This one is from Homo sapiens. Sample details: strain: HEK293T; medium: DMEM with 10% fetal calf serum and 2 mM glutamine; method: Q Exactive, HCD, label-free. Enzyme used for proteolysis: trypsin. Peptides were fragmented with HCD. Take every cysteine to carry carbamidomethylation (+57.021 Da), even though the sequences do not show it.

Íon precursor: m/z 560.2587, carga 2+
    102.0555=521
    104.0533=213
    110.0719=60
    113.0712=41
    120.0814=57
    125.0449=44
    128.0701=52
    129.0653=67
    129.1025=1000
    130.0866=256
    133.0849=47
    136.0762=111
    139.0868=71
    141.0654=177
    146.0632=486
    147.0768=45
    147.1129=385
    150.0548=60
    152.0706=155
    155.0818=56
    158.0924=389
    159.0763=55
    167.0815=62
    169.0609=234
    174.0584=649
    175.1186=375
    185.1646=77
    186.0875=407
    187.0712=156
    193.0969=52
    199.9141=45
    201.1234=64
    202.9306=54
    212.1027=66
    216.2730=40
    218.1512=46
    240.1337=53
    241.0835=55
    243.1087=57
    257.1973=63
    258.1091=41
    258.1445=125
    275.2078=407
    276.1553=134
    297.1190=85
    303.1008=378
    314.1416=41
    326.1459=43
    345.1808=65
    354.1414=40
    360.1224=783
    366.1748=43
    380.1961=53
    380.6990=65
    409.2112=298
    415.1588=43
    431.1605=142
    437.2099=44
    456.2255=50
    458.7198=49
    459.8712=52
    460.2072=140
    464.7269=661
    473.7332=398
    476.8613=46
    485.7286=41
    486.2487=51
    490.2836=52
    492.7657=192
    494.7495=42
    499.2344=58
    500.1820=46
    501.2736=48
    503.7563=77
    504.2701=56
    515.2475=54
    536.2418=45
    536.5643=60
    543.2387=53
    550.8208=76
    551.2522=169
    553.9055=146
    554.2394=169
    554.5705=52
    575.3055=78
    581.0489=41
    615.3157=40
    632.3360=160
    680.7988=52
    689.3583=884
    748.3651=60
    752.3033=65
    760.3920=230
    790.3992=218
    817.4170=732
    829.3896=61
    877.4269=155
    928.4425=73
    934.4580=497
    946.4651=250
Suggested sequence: [Acetyl]-MEGAGGANDKK
Conf.: 0.99
Matched intensity: 66%; Cleavages seen: 7 of 10; Taxon: Homo sapiens; Neutral mass: 1118.503 Da; Stretches of unproven order: G6-D9
Fragment assignments:
y1 147.1129
y2 275.2078
y6 632.3360
y7 689.3583
y7++ 345.1808
y8 760.3920
y8++ 380.6990
y9 817.4170
y9++ 409.2112
y10 946.4651
y10++ 473.7332
b1 174.0584
b2 303.1008
b3 360.1224
b4 431.1605
y1-H2O 129.1025
y1-NH3 130.0866
y2-H2O 257.1973
y6-NH3 615.3157
y10-H2O 928.4425
y10-H2O++ 464.7269
a1 146.0632
parent-H2O++ 551.2522
int GA 129.0653
int AN-CO 158.0924
int EG-CO 159.0763
int EG-H2O 169.0609
int AN 186.0875
int EG 187.0712
int GAN 243.1087
int EGA 258.1091
imm(E) 102.0555
imm(M) 104.0533